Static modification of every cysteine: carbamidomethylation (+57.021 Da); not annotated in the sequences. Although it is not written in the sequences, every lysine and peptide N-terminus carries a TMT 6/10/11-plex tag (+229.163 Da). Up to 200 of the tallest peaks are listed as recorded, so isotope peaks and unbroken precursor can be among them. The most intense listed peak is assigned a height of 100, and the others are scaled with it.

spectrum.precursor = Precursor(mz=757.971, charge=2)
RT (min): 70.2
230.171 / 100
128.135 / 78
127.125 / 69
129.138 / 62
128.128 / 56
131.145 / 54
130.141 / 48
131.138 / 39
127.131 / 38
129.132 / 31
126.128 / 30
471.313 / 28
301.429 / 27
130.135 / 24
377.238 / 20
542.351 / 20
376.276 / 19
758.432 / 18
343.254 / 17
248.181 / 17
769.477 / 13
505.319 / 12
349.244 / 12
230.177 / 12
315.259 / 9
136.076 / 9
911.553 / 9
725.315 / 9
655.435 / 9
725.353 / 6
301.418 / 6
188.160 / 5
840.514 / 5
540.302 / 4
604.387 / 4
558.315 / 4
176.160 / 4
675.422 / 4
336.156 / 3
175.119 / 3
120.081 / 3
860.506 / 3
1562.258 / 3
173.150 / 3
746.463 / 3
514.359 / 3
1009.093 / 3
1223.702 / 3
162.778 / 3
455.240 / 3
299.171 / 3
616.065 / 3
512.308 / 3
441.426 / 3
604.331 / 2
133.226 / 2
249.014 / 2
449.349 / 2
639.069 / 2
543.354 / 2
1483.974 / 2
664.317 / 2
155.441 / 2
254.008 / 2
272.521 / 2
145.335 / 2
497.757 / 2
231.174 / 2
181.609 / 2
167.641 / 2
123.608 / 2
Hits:
1. LQALNAAVEK, confident
Molecular formula: C62[13C]8H121N15[15N]2O19; Calculated mass: 1513.9234 Da; Share of listed intensity explained: 78%; Source protein: Dynein regulatory complex subunit 4 (Gas8, Q60779); Position in protein: 371-380; Species: Mus musculus
Peak annotations:
376.276,y1
505.319,y2
604.387,y3
675.422,y4
746.463,y5
860.506,y6
343.254,b1
471.313,b2
542.351,b3
655.435,b4
769.477,b5
840.514,b6
911.553,b7
315.259,a1
514.359,a3
299.171,internal-ALN
230.171,cleaved tag
126.128,tag reporter
127.125,tag reporter
127.131,tag reporter
128.128,tag reporter
128.135,tag reporter
129.132,tag reporter
129.138,tag reporter
130.135,tag reporter
130.141,tag reporter
131.138,tag reporter
131.145,tag reporter
231.174,cleaved tag isotope
543.354,b3 isotope

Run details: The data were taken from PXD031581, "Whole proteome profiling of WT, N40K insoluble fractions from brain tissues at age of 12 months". The sample material stems from Mus musculus. Enzyme: trypsin. Acquisition details: instrument Q Exactive HF, fragmentation HCD.